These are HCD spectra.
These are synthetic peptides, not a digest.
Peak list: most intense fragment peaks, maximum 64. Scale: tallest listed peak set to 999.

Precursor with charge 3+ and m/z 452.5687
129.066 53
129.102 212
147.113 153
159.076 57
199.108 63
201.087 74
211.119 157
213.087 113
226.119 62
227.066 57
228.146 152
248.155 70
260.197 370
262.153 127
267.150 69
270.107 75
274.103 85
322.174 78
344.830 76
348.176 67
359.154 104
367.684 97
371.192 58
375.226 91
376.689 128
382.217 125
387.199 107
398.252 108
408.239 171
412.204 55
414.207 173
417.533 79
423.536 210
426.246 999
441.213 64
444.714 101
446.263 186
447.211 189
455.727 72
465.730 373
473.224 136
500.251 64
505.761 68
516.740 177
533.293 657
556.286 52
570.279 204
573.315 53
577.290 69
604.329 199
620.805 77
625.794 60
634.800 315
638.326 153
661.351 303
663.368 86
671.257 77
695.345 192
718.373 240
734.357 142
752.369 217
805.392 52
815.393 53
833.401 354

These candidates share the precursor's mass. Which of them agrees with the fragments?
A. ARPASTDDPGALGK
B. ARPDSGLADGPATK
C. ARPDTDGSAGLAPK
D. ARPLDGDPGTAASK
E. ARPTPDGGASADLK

The answer is ARPTPDGGASADLK, option E. The b and y ions that match come to 2 for A, 2 for B, 2 for C, 2 for D and 21 for E.

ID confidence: 0.99
What each peak is: internal GA at 129.066, y1-18 at 129.102, y1 at 147.113, internal AS at 159.076, internal PT at 199.108, b2-17 at 211.119, internal PD at 213.087, b2 at 228.146, y2 at 260.197, b5^2 at 262.153, y5^2 at 267.150, internal PDG at 270.107, internal SAD at 274.103, y7-18^2 at 322.174, b7^2 at 348.176, b8-18^2 at 367.684, y3 at 375.226, b8^2 at 376.689, a4 at 398.252, b4-18 at 408.239, b9^2 at 412.204, b4 at 426.246, y4 at 446.263, b10-17^2 at 447.211, b10^2 at 455.727, y10^2 at 465.730, y5 at 533.293, y6 at 604.329, b6 at 638.326, y7 at 661.351, b7 at 695.345, y8 at 718.373, b8-18 at 734.357, b8 at 752.369, b9-18 at 805.392, y9-18 at 815.393, y9 at 833.401